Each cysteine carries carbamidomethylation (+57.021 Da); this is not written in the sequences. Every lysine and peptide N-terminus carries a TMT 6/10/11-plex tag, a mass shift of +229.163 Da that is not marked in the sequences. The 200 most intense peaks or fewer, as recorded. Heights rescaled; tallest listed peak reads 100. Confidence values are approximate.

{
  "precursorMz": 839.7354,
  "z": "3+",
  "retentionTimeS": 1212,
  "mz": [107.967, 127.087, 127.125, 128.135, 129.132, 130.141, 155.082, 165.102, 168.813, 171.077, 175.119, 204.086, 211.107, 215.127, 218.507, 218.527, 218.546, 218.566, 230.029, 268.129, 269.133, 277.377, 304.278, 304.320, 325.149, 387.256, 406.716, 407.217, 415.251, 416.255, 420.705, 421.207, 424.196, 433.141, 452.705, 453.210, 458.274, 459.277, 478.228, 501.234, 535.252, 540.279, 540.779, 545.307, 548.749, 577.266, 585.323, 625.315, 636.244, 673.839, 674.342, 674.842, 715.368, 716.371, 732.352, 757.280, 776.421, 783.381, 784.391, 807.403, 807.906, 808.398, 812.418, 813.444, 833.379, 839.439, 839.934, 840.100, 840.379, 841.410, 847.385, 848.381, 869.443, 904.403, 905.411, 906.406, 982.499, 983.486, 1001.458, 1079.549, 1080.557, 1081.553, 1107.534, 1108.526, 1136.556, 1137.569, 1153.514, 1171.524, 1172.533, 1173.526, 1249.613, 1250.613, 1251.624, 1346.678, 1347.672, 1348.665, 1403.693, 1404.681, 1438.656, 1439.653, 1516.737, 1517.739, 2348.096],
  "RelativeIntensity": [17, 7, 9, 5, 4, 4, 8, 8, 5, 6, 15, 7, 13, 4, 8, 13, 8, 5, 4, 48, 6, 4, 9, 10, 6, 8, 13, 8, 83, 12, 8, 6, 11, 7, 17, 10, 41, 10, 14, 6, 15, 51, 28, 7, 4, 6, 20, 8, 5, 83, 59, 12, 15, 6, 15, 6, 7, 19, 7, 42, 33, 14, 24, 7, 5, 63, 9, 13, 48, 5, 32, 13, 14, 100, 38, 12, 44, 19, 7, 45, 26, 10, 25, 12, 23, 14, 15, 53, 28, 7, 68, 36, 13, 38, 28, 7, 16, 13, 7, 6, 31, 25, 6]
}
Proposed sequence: GQP(+15.99)GM(+15.99)DGPP(+15.99)GPP(+15.99)GPP(+15.99)GPP(+15.99)GSP(+15.99)GLR
Chance of being right: 0.75
Neutral mass: 2516.184 Da
Labelled peaks: 127.087 internal GP-CO | 127.125 tag reporter | 128.135 tag reporter | 129.132 tag reporter | 130.141 tag reporter | 155.082 internal GP | 171.077 internal P(+15.99)G | 175.119 y1 | 211.107 internal PP(+15.99) | 268.129 internal GPP(+15.99) | 269.133 internal GPP(+15.99) 13C | 325.149 internal GPP(+15.99)G | 387.256 a2 | 406.716 y8^2 | 407.217 y8^2 13C | 415.251 b2 | 416.255 b2 13C | 433.141 internal P(+15.99)GM(+15.99)D | 458.274 y4 | 459.277 y4 13C | 478.228 internal PP(+15.99)GPP(+15.99) | 535.252 internal PP(+15.99)GPP(+15.99)G | 540.279 y11^2 | 540.779 y11^2 13C | 545.307 y5 | 585.323 b4 | 625.315 y13^2 | 673.839 y14^2 | 674.342 y14^2 13C | 674.842 y14^2 13C2 | 715.368 y7 | 716.371 y7 13C | 732.352 b5 | 783.381 b6-CH4SO | 784.391 b6-CH4SO 13C | 807.403 y17^2 | 807.906 y17^2 13C | 812.418 y8 | 847.385 b6 | 848.381 b6 13C | 869.443 y9 | 904.403 b7 | 905.411 b7 13C | 906.406 b7 13C2 | 982.499 y10 | 1001.458 b8 | 1079.549 y11 | 1080.557 y11 13C | 1081.553 y11 13C2 | 1107.534 b10-CH4SO | 1136.556 y12 | 1137.569 y12 13C | 1153.514 b10-H2O | 1171.524 b10 | 1172.533 b10 13C | 1249.613 y13 | 1250.613 y13 13C | 1251.624 y13 13C2 | 1346.678 y14 | 1347.672 y14 13C | 1348.665 y14 13C2 | 1403.693 y15 | 1438.656 b13 | 1439.653 b13 13C | 1516.737 y16 | 1517.739 y16 13C

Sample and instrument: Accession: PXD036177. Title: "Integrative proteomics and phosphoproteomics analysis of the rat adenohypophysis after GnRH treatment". This one is from Rattus norvegicus. Enzymatic digestion was performed using trypsin. The measurements used Q Exactive HF as the mass spectrometer and HCD for fragmentation.